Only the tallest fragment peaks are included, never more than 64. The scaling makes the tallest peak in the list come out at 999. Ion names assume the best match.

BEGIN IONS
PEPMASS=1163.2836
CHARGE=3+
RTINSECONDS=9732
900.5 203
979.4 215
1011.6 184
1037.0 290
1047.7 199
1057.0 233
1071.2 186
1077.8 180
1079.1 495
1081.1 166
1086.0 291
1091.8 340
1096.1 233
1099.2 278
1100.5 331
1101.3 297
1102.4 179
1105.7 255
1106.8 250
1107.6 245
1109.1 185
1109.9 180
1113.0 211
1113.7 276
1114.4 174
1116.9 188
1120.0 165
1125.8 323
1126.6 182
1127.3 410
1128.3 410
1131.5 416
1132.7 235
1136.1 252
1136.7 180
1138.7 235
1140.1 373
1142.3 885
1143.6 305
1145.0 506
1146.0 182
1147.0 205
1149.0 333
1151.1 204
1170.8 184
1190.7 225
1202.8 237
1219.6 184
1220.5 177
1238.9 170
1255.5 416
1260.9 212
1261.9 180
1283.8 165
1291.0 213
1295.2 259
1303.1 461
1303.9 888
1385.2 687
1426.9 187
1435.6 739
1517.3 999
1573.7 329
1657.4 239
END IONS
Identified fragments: 979.4 is y(9)+; 1303.1 is y(21)++; 1385.2 is y(22)++; 1435.6 is y(23)++; 1517.3 is y(24)++; 1573.7 is y(25)++; 1125.8 is y(28)+++; 1071.2 is b(16)++; 1219.6 is b(19)++; 1255.5 is b(20)++; 1291.0 is b(21)++; 1657.4 is b(28)++
Proposed sequence: (ac)-AAGTLYTYPENWRAFK(tmt)ALIAAQYSGAQVR, high
Modifications: acetylation on the N-terminus and a TMT 6/10/11-plex tag on K16; Chemical formula: C158[13C]4H244N41[15N]O44; Mass error: +1.1 ppm; Cleavages seen: 11 of 28; Protein's organism: Homo sapiens; Observed mass: 3486.829 Da; Order not shown by the fragments: A2-T4, P9-K16, A17-I19, Q22-V28

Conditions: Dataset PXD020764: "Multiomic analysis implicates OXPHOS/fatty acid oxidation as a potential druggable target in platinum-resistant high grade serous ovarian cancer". The sample was obtained from Homo sapiens. The sample: material: cells; health: high grade serous ovarian cancer; extract: acetyl-lysine peptide enrichment (acetylome); multiplexed conditions: cell line pairs (platinum-sensitive and resistant), carboplatin 8 h, 24 h or vehicle, plus bridge channel. Proteins were cut into peptides with trypsin. Acquired on Orbitrap Fusion with CID. Low-resolution MS/MS; allow 0.5 m/z on fragment masses.